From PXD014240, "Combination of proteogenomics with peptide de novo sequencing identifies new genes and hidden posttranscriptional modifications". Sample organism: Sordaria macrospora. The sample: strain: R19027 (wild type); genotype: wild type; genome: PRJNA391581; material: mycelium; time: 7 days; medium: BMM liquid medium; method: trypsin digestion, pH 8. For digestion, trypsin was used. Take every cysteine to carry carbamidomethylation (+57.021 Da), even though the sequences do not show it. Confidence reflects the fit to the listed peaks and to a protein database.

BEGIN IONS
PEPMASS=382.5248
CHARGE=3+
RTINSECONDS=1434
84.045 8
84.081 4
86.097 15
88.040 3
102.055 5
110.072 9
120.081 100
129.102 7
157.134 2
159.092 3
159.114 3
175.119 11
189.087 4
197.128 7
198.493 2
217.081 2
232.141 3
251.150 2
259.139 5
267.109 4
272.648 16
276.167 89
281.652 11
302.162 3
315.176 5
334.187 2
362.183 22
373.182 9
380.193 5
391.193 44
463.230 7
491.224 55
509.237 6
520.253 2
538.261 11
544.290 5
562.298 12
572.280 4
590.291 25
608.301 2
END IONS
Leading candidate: ELHEVFDTR
P(correct): 99%
Elemental formula: C50H76N14O17
Monoisotopic mass: 1144.5513 Da
Mass error: +1.1 ppm
Intensity explained: 82%
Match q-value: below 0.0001
Protein: 4-aminobutyrate aminotransferase (SMACR_01953, A0A8S8ZN27)
Organism: Sordaria macrospora
Observed mass: 1144.553 Da
Assigned peaks: imm F = 120.081, y(2) = 276.167, b(4)-18 = 491.224, y(3) = 391.193, b(5)-18 = 590.291, b(3)-18 = 362.183, imm L/I = 86.097, y(4) = 538.261, y(1) = 175.119, imm H = 110.072, y(3)-18 = 373.182, imm E-18 = 84.045, b(4) = 509.237, b(3) = 380.193, a(1) = 102.055, y(2)-17 = 259.139, internal HE = 267.109, internal DT-28 = 189.087, imm D = 88.040, y(4)-18 = 520.253, internal LH = 251.150, internal DT = 217.081, b(5) = 608.301